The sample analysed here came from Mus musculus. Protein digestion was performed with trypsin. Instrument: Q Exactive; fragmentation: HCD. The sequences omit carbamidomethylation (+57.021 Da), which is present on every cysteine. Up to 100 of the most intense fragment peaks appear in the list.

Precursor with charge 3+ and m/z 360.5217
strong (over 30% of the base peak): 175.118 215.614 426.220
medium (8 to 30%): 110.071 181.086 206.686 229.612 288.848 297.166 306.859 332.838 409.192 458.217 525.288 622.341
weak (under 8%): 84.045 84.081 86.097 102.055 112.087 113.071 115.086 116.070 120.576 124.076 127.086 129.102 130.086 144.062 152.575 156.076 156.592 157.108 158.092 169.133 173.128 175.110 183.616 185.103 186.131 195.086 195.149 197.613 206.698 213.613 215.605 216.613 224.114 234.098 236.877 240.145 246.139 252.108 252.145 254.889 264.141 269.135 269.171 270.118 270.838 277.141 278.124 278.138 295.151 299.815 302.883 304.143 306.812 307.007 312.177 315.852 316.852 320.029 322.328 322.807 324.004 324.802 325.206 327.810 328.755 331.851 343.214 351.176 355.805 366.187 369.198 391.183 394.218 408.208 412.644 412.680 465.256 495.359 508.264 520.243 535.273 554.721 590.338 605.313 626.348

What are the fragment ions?
- 175.118: y1 +R
- 312.177: y2 +H
- 156.592: y2++
- 369.198: y3 +G
- 185.103: y3++
- 426.220: y4 +G
- 213.613: y4++
- 525.288: y5 +V
- 622.341: y6 +P
- 304.143: b2 +RM(+15.99)
- 152.575: b2++
- 181.086: b3++ +G
- 458.217: b4 +P
- 229.612: b4++
- 278.138: b5++ +P
- 157.108: y1-H2O
- 158.092: y1-NH3
- 295.151: y2-NH3
- 408.208: y4-H2O
- 409.192: y4-NH3
- 508.264: y5-NH3
- 605.313: y6-NH3
- 240.145: b2-CH4SO
- 144.062: b2-NH3++
- 297.166: b3-CH4SO
- 394.218: b4-CH4SO
- 269.135: b5-H2O++
- 590.338: b6-CH4SO
- 195.086: internal GH
- 252.108: internal GGH
- 351.176: internal VGGH
- 110.071: H immonium
- 112.087: R-NH3 immonium

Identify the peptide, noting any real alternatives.
#1 RM(+15.99)GPPVGGHR (very strong)

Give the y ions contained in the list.
y1, y2, y3, y4, y5 and y6.

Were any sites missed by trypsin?
Yes, 1: after R1.

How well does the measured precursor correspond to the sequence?
-2.0 ppm, based on a calculated m/z of 360.5224.